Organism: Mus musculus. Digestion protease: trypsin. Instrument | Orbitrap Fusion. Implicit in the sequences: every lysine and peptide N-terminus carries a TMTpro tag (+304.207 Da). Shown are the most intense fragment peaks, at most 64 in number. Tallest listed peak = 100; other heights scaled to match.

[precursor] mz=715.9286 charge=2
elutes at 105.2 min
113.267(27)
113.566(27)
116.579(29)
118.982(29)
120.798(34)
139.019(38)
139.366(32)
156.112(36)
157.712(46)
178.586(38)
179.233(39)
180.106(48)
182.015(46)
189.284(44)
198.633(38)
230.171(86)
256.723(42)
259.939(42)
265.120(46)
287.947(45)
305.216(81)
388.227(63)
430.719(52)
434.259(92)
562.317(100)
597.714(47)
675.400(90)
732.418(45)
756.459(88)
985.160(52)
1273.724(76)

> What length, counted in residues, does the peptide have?
Number of residues: 7.

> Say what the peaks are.
305.216 is whole tag | 434.259 is b1 | 562.317 is b2 | 675.400 is b3 | 732.418 is b4 | 756.459 is y4

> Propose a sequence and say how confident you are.
EQIGFTK (prob. 90%)

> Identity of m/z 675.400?
The ion b3 gives the peak at m/z 675.400; it corresponds to the first 3 residues (EQI), charge 1+.

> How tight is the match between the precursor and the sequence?
Calculation gives m/z 715.9286, hence an error of 0.0 ppm.